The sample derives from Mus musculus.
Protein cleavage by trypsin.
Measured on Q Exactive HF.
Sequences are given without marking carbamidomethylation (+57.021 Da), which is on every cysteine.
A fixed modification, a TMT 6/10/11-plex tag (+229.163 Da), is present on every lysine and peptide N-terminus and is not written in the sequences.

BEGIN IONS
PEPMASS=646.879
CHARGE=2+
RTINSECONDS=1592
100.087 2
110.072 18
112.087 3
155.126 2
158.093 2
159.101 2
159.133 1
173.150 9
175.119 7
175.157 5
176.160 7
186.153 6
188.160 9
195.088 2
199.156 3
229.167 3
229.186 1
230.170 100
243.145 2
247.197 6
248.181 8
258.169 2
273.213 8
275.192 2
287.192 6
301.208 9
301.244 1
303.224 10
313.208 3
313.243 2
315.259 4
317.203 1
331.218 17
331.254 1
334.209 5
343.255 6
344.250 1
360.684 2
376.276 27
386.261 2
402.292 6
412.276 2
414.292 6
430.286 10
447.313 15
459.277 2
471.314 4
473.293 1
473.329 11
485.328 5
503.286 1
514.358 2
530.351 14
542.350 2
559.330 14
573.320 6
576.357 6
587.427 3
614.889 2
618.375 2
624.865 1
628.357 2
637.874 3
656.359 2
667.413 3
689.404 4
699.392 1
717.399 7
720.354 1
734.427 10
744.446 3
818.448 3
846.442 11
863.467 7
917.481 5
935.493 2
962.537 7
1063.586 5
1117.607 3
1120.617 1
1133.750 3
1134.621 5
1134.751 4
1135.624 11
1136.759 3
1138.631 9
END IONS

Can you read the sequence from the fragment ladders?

Precursor at m/z 646.879 and 2+, hence neutral mass 1291.743 Da.

Stepping through the y ions from the C-terminus, beginning from water plus a proton (19.018):
y1 376.276: +357.258 = K(+229.16)
y2 447.313: +71.037 = A
y3 576.357: +129.044 = E
y5 734.427: +158.070 = a gap that could be A + S, or G + T
y6 863.467: +129.040 = E
y7 962.537: +99.070 = V
Subtracting the last y ion from MH+: 330.21 = T with the terminal +229.16

b series, reading in from the N-terminus, initial value a proton (1.007):
b1 331.218: +330.211 = T with the terminal +229.16
b2 430.286: +99.068 = V
b3 559.330: +129.044 = E
b5 717.399: +158.069 = a gap that could be A + S, or G + T
b6 846.442: +129.043 = E
b7 917.481: +71.039 = A
What is left from the last b ion to MH+ less water: 357.26 = K(+229.16)

Together the steps give TVE{158.069}EAK, with each open stretch written as its mass.

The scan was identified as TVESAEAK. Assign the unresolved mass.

- SA: calculated 158.069, observed 158.069
Peptide mass: 1291.739 Da (calculated).

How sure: near certain
Fragment annotation: y(1) = 376.28; y(2) = 447.31; y(3) = 576.36; y(5) = 734.43; y(6) = 863.47; y(7) = 962.54; b(1) = 331.22; b(2) = 430.29; b(3) = 559.33; b(5) = 717.40; b(6) = 846.44; b(7) = 917.48; b(2)-H2O = 412.28; b(4)-H2O = 628.36; b(5)-H2O = 699.39; a(1) = 303.22; a(2) = 402.29; a(5) = 689.40; a(6) = 818.45; precursor-H2O++ = 637.87; intact tag = 230.17